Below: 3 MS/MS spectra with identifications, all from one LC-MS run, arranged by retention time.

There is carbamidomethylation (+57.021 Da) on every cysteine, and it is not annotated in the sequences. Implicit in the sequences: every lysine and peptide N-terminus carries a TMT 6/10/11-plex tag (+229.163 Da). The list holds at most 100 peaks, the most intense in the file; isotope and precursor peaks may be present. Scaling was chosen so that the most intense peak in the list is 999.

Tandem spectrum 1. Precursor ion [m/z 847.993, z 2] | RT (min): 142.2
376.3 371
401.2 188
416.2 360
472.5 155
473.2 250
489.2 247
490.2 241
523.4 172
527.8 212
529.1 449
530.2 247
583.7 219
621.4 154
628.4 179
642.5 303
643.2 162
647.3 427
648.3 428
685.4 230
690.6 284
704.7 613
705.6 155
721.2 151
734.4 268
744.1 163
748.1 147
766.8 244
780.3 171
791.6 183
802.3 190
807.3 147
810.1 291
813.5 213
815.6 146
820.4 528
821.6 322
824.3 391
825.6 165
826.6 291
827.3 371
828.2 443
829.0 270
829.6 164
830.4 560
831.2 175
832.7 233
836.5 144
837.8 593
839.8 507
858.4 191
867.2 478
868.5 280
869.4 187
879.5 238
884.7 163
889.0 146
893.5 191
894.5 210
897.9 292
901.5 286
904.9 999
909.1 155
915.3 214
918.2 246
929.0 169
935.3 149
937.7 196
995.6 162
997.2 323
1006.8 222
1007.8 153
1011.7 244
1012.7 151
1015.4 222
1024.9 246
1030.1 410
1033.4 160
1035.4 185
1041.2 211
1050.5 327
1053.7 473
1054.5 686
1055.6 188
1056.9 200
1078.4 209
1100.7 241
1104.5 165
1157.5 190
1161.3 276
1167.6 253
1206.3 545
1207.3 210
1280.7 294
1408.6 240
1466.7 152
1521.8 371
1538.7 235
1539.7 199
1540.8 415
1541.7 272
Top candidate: GEILWSHLELLR
Reliability: confident
Theoretical neutral mass: 1693.9718 Da; Measured neutral mass: 1693.971 Da
Interpreted peaks: 704.7: y11^2 or b10^2, 839.8: parent-NH3^2, 867.2: y7, 1053.7: y8, 529.1: b3, 828.2: b5, 416.2: b2, 642.5: b4, 1408.6: y11, 915.3: b6, 401.2: y3, 780.3: y6

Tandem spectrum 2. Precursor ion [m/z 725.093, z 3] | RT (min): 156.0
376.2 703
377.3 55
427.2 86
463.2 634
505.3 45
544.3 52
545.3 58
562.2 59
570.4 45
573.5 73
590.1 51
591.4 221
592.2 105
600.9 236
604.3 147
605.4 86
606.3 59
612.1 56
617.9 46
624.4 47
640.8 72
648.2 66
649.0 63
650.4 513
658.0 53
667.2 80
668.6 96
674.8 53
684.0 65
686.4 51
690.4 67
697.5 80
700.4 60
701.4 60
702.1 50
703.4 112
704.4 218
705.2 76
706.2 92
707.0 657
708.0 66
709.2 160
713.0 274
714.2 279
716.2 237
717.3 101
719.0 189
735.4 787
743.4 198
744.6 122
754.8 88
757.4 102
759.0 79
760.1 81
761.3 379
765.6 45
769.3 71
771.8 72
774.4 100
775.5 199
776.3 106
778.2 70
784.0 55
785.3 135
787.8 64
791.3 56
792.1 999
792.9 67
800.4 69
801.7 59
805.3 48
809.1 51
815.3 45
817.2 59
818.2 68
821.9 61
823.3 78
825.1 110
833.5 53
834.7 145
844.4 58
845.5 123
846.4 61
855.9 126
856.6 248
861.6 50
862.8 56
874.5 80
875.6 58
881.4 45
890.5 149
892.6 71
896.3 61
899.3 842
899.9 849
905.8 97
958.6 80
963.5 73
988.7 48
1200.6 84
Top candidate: ITPM(+15.99)NADVIVLGLQSK
Reliability: confident
Theoretical neutral mass: 2172.2594 Da; Measured neutral mass: 2172.257 Da
Interpreted peaks: 792.1: b13^2, 899.9: b15^2, 735.4: b12^2, 376.2: y1, 707.0: b11^2, 463.2: y2, 650.4: b10^2, 761.3: y5, 600.9: b9^2, 591.4: y3, 704.4: y4, 743.4: y12^2 or y5-H2O, 719.0: parent-H2O^3, 890.5: b15-H2O^2, 785.3: b5-NH3, 855.9: b14^2, 592.2: y3 13C, 774.4: a5, 1200.6: b9, 874.5: y6, 377.3: y1 13C

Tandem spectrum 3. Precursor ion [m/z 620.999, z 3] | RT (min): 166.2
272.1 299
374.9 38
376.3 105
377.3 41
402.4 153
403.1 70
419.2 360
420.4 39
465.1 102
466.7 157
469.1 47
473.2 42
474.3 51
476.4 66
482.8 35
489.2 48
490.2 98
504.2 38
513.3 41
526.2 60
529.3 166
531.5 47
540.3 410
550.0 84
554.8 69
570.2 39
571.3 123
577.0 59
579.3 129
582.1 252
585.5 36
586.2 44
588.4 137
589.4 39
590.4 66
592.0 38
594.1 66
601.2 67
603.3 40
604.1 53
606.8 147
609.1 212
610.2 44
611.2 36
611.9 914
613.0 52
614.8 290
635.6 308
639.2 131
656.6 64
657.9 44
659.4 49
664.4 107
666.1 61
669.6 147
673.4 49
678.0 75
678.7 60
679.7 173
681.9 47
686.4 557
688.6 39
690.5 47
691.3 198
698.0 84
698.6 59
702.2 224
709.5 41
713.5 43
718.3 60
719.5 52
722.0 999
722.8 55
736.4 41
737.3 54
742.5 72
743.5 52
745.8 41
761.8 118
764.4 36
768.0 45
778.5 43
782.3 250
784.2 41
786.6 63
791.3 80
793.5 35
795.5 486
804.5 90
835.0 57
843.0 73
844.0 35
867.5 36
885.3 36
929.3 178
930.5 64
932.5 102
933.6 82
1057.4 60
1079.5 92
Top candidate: VYGAALQFYEAFPR
Reliability: confident
Theoretical neutral mass: 1859.9773 Da; Measured neutral mass: 1859.975 Da
Interpreted peaks: 722.0: b11^2, 686.4: b10^2, 795.5: b12^2, 540.3: b8^2, 419.2: y3, 272.1: y2, 782.3: y6, 691.3: b5, 929.3: y7, 529.3: y8^2, 466.7: b7^2, 465.1: y7^2, 932.5: b7, 490.2: y4, 1079.5: b8, 804.5: b6, 1057.4: y8, 473.2: y4-NH3

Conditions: The sample originates from Homo sapiens. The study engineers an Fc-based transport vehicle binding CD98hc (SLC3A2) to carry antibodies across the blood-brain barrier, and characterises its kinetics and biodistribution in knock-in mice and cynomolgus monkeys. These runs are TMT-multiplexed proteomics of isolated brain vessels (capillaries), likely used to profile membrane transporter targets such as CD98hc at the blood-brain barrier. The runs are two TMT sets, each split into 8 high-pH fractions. Brain capillaries lysed in DDM buffer, sonicated, reduced/alkylated, TCA-precipitated, LysC/trypsin digested, TMT 10-plex labelled, pooled, high-pH reversed-phase fractionated into 8 fractions; LC-MS2/MS3 on Orbitrap Fusion. Digested with trypsin. Precursors were fragmented using CID; instrument: Orbitrap Fusion. Fragments were measured at unit resolution, so match them within 0.5 m/z.